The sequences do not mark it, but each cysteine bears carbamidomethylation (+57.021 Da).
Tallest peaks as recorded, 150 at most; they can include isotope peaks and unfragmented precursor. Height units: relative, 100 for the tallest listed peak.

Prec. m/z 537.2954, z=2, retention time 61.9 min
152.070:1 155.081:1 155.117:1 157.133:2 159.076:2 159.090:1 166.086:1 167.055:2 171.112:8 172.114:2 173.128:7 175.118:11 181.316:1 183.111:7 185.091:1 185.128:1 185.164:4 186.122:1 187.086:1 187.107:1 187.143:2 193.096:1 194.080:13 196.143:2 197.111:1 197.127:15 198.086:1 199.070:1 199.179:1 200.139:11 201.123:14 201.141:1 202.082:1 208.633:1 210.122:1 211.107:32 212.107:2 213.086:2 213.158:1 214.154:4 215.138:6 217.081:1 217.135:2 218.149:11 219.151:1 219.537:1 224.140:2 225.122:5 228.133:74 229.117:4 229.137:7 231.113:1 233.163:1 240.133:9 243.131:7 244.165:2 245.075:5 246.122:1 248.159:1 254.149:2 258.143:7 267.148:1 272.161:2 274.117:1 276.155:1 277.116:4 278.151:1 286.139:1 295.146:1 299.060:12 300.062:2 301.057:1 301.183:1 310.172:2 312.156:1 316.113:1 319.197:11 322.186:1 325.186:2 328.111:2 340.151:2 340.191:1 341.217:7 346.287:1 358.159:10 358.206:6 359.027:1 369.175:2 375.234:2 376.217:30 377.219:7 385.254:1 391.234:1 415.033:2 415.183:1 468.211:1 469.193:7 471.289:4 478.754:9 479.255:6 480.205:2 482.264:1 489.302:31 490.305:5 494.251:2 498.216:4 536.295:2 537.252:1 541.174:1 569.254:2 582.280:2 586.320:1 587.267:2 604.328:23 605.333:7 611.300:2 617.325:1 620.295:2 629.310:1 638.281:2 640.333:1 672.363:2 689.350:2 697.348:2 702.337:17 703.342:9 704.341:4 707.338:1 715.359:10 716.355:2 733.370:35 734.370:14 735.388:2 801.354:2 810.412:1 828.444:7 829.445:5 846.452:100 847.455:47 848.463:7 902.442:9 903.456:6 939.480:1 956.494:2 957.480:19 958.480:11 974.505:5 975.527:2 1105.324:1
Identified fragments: y2 (218.149) | y3 (319.197) | y4 (376.217) | y5 (489.302) | y6 (604.328) | y7 (733.370) | y8 (846.452) | y9 (974.505) | b2 (228.133) | b3 (341.217) | y2-NH3 (201.123) | y3-H2O (301.183) | y4-H2O (358.206) | y5-H2O (471.289) | y6-H2O (586.320) | y7-H2O (715.359) | y8-H2O (828.444) | y9-H2O (956.494) | y9-NH3 (957.480) | y9-H2O++ (478.754) | b2-H2O (210.122) | b2-NH3 (211.107) | a2 (200.139) | int. GT (159.076) | int. LG (171.112) | int. LE-CO (215.138) | int. ED-CO (217.081) | int. LE-H2O (225.122) | int. DL (229.117) | int. LE (243.131) | int. ED (245.075) | int. LGT-H2O (254.149) | int. LGT (272.161) | int. DLG (286.139) | int. LED-H2O (340.151) | int. LED (358.159) | int. EDLG (415.183) | int. LG M+1 (172.114) | a2 M+1 (201.141) | y2 M+1 (219.151) | b2 M+1 (229.137) | y4 M+1 (377.219) | y9-H2O++ M+1 (479.255) | y5 M+1 (490.305) | y6 M+1 (605.333) | y7 M+1 (734.370) | y8-H2O M+1 (829.445) | y8 M+1 (847.455) | y8 M+2 (848.463) | y9-NH3 M+1 (958.480)
Possible identities:
* VQLEDLGTAK (prob. 99%)
Chemical formula: C46H80N12O17; Theoretical neutral mass: 1072.5764 Da; Precursor mass error: -0.2 ppm; Share of listed intensity explained: 70%; Bond coverage: 8 of 9; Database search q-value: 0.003; Observed mass: 1072.576 Da

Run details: Protein cleavage by trypsin. Note that the data were acquired on Q Exactive with HCD fragmentation.